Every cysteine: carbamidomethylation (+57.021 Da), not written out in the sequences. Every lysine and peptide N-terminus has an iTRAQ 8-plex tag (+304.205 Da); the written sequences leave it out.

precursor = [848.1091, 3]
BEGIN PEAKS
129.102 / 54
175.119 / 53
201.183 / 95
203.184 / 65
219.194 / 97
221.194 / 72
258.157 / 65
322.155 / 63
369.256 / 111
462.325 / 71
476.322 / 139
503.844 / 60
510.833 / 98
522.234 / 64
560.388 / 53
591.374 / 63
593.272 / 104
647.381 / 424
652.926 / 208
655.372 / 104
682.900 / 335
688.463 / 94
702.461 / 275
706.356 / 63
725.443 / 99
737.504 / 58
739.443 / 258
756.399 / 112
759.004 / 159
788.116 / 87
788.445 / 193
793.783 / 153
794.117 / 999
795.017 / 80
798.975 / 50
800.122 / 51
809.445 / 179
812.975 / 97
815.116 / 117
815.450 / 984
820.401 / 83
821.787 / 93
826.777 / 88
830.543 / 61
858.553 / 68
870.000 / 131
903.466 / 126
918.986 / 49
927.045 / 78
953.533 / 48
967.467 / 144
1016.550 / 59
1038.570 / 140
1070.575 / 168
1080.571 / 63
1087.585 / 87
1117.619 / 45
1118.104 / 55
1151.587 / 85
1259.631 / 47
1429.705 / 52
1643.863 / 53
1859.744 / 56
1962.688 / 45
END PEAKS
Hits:
- KTLS[Phospho]TGDALFNLAAEM[Oxidation]R | good
- KTLST[Phospho]GDALFNLAAEM[Oxidation]R | speculative
Too few site-determining ions to place the modification firmly.
Calculated monoisotopic mass: 2541.3123 Da
Mass error: -2.7 ppm
Order not fixed by the main ion series: T2-L3, S4-D7, A8-L9, A14-E15
Fragment ions, assuming the first:
y1: 175.12
y2-CH4SO: 258.16
y2: 322.16
b1++: 369.26
b3++: 476.32
b4-H3PO4++: 510.83
y4: 522.23
y5: 593.27
b7-H3PO4++: 647.38
b8-H3PO4++: 682.90
y6: 706.36
b1: 737.50
b9-H3PO4++: 739.44
y7-CH4SO: 756.40
b9++: 788.45
b10-H3PO4++: 812.98
precursor-H3PO4+++: 815.45
y7: 820.40
precursor-CH4SO+++: 826.78
b11-H3PO4++: 870.00
y8-CH4SO: 903.47
b11++: 918.99
y8: 967.47
y9-CH4SO: 1016.55
y10-CH4SO: 1087.59
y10: 1151.59
y12-CH4SO: 1259.63

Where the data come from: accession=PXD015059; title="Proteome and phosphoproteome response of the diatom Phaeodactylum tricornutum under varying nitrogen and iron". The sample was prepared from Phaeodactylum tricornutum. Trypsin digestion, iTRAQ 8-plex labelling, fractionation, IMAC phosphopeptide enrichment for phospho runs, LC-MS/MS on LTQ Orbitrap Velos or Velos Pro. Sample details: material: cells; fraction: fraction 2. MS/MS acquired on LTQ Orbitrap Velos.